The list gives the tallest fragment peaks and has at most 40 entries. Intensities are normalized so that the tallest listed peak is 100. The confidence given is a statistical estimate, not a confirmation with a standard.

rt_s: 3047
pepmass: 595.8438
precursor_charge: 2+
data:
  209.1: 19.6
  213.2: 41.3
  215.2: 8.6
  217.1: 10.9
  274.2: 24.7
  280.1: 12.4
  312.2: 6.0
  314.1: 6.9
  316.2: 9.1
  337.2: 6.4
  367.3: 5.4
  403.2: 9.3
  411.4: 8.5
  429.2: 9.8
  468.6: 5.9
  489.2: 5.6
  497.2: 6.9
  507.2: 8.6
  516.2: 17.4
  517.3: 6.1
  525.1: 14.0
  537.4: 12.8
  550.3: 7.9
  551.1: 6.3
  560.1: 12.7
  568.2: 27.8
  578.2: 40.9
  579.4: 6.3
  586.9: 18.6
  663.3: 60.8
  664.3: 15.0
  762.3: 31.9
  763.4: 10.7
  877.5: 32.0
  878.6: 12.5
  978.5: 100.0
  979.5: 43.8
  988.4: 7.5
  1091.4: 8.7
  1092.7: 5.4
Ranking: {"VLTDVFLEVR": "near certain"}
Monoisotopic mass: 1189.6707 Da | Mass error: +2.0 ppm | Explained intensity: 64% | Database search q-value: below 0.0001 | Protein: Uncharacterized ABC transporter ATP-binding protein YthP (ythP, O34977) | Species: Bacillus subtilis | Residues whose order the peaks leave open: V1-L2, V9-R10
Peak labels: b2 = 213.2 | y2 = 274.2 | b3 = 314.1 | y3 = 403.2 | b4 = 429.2 | y4 = 516.2 | y4 isotope = 517.3 | y9-H2O++ = 537.4 | precursor-H2O++ = 586.9 | y5 = 663.3 | y5 isotope = 664.3 | y6 = 762.3 | y6 isotope = 763.4 | y7 = 877.5 | y7 isotope = 878.6 | y8 = 978.5 | y8 isotope = 979.5

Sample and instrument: The sample material stems from Bacillus subtilis subsp. subtilis NCIB 3610 = ATCC 6051 = DSM 10. Conditions of this sample: strain: NCIB 3610; material: pellicle biofilm cells; time: 32 h. The digesting enzyme was trypsin. Fragmentation used: HCD. The fragment scans are low resolution (about ±0.5 m/z).